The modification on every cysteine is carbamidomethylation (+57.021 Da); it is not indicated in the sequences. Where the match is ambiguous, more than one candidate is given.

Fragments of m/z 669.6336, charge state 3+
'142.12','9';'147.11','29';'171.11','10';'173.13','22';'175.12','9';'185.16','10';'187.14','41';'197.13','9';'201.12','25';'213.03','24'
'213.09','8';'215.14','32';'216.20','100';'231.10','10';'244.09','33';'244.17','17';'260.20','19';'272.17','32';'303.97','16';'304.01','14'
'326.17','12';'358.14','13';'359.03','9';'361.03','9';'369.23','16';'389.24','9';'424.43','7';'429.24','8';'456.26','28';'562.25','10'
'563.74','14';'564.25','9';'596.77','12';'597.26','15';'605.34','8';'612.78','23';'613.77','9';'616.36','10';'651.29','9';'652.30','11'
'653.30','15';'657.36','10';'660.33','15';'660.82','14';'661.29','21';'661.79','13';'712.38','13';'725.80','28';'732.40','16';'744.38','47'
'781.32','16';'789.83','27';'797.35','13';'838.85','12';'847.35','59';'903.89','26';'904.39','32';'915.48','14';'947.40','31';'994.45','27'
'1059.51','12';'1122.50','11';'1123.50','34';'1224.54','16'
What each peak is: 175.12 -> y(1), 596.77 -> y(11)++, 661.29 -> y(12)++, 725.80 -> y(13)++, 789.83 -> y(14)++, 847.35 -> y(15)++, 903.89 -> y(16)++, 947.40 -> y(17)++, 201.12 -> b(2), 429.24 -> b(4), 781.32 -> y(14)-NH3++, 838.85 -> y(15)-NH3++, 173.13 -> a(2), 597.26 -> y(11)++ M+1, 904.39 -> y(16)++ M+1
Top candidate: LSLDQEEEEDASRESGGR
Certainty: fairly confident, 90%
Chemical formula: C78H127N25O37 | Monoisotopic mass: 2005.8825 Da | Mass error: -1.7 ppm | Protein: Craniofacial development protein 2 (CFDP2, O02751) | Protein positions: 67-84 | Protein's organism: Bos taurus | Order not shown by the fragments: E8-G17

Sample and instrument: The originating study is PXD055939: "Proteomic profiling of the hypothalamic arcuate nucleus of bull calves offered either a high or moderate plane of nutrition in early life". The origin of the sample is Bos taurus. Experimental condition: material: hypothalamic arcuate nucleus. Enzyme: trypsin. MS/MS on Q Exactive HF, fragmentation by HCD.